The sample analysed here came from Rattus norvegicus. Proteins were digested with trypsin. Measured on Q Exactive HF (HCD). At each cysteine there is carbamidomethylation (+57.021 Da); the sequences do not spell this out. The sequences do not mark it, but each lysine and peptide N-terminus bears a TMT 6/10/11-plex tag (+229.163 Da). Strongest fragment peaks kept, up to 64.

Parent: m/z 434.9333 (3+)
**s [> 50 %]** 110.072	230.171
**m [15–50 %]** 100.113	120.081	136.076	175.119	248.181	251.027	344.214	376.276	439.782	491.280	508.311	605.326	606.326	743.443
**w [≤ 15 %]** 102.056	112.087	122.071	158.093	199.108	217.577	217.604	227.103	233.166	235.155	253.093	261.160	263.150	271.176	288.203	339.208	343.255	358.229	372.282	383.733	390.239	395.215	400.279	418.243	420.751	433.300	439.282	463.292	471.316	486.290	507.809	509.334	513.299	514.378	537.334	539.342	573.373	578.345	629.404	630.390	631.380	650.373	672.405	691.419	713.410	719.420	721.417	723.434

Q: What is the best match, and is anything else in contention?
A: GLHHDLLLR
Confidence: very strong

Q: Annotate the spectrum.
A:
110.072	immonium H
112.087	immonium R-NH3
158.093	y1-NH3
175.119	y1
230.171	cleaved tag
271.176	y2-NH3
288.203	y2
372.282	a2
383.733	y6++
395.215	b5++
400.279	b2
509.334	a3
514.378	y4
537.334	b3
629.404	y5